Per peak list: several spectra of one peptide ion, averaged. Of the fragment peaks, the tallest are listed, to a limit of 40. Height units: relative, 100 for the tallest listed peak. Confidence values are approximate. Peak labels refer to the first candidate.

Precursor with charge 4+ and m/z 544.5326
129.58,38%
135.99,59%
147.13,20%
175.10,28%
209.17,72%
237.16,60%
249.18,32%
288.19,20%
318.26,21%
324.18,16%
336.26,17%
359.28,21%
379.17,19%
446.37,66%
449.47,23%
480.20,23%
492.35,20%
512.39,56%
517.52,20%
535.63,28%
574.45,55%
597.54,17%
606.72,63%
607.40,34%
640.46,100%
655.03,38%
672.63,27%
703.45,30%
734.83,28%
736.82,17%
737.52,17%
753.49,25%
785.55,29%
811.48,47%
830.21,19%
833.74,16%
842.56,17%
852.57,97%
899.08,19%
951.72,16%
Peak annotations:
y(1)+ 175.10
y(2)+ 288.19
y(3)+ 359.28
b(4)+ 379.17
y(4)+ 446.37
b(5)+ 492.35
y(5)+ 517.52
y(6)+ 574.45
b(11)++ or b(17)+++ 606.72
b(12)++ 672.63
y(7)+ or b(7)+ 703.45
y(13)++ or b(13)++ 736.82
y(14)++ 785.55
b(15)++ 830.21
y(15)++ 842.56
y(16)++ 899.08
Plausible peptides:
#1 VAAHLNPQRPQMEEGASALR | 0.99
Mods: none
Theoretical neutral mass: 2174.1015 Da
Share of listed intensity explained: 34%
Bond coverage: 10 of 19

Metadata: Taxon: Zea mays. Precursors were fragmented using HCD. Fragments were measured at unit resolution, so match them within 0.5 m/z.